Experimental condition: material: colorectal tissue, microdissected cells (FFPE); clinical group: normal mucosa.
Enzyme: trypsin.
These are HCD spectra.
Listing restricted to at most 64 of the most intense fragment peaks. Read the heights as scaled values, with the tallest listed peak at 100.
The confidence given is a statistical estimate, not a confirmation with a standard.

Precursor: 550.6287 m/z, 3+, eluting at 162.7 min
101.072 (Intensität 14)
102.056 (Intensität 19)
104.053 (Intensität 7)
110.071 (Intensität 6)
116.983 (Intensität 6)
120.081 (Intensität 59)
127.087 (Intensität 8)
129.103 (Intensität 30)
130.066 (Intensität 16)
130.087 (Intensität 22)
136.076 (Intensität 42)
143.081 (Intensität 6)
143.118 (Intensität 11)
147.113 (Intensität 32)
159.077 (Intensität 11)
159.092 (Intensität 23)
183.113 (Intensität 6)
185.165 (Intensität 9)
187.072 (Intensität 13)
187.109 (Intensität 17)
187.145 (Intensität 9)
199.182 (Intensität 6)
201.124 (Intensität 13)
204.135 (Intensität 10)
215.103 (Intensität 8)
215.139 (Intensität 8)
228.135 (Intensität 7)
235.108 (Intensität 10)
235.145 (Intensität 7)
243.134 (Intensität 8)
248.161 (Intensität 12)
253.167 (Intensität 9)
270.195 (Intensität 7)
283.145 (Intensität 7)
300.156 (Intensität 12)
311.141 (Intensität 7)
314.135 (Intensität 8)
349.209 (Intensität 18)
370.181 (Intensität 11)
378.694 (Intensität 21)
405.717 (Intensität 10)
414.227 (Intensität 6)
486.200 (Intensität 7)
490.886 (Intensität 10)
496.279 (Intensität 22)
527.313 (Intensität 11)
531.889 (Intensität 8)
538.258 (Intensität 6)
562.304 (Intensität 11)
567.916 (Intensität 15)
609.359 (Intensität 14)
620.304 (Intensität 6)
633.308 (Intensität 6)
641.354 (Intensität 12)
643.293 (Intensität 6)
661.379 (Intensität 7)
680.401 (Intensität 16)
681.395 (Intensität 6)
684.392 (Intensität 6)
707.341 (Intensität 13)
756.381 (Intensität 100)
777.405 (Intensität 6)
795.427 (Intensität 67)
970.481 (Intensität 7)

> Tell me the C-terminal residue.
Residue: lysine (K).

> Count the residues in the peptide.
It has 14 residues.

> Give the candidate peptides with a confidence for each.
LRAWNDVDALFTTK, probability 99%

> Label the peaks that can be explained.
- 147.11: y(1)+
- 248.16: y(2)+
- 349.21: y(3)+
- 496.28: y(4)+
- 609.36: y(5)+
- 680.40: y(6)+
- 795.43: y(7)+
- 270.20: b(2)+
- 527.31: b(4)+
- 641.35: b(5)+
- 756.38: b(6)+
- 378.69: b(6)++
- 970.48: b(8)+
- 129.10: y(1)-H2O+
- 130.09: y(1)-NH3+
- 253.17: b(2)-NH3+
- 127.09: b(2)-NH3++
- 370.18: b(6)-NH3++
- 159.08: int. DA-CO
- 187.07: int. DA
- 187.11: int. DV-CO
- 215.10: int. DV
- 300.16: int. DAL
- 414.23: int. RAW
- 120.08: immonium F
- 159.09: immonium W

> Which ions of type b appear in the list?
b2, b4, b5, b6 and b8.

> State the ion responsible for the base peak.
The identity of the m/z 756.381 peak is b(6)+: the first 6 residues (LRAWND), charge 1+.

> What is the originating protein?
Spermatogenesis-defective protein 39 homolog (VIPAS39, Q9H9C1), residues 380 to 393.